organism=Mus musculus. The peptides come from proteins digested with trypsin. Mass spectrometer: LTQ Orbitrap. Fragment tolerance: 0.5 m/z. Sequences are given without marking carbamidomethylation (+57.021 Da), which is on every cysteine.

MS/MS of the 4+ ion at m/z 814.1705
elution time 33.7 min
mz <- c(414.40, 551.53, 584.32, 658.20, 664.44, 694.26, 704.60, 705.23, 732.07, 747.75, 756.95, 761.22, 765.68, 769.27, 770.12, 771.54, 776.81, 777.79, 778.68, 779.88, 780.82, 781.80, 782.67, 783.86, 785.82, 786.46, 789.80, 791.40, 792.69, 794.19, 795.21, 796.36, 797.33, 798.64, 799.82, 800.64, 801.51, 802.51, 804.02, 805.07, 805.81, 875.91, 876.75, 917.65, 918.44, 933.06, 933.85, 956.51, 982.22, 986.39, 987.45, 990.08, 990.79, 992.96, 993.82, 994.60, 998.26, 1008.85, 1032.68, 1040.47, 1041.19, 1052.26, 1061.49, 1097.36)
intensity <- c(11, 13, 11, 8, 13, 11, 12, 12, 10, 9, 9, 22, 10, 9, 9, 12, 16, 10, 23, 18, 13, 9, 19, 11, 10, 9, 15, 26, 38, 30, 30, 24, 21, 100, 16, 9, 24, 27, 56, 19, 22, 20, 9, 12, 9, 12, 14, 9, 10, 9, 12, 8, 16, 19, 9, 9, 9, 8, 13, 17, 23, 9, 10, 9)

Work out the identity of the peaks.
414.40 [y4], 664.44 [y6], 792.69 [y22-18^3+], 798.64 [y22^3+], 933.06 [y17^2+], 990.08 [y18^2+], 1040.47 [y19^2+], 1061.49 [b10], 1097.36 [y20^2+]

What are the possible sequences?
M(ox)IQDGKGDVTITNDGATILKQM(ox)QVLHPAAR
Chance of being right: 0.99

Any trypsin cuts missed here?
2 skipped, after K6 and K20.

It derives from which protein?
T-complex protein 1 subunit delta (Cct4, P80315), residues 60 to 89.

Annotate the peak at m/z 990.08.
m/z: 990.08 | Ion: y18^2+ | Description: the last 18 residues (NDGATILKQMQVLHPAAR), charge 2+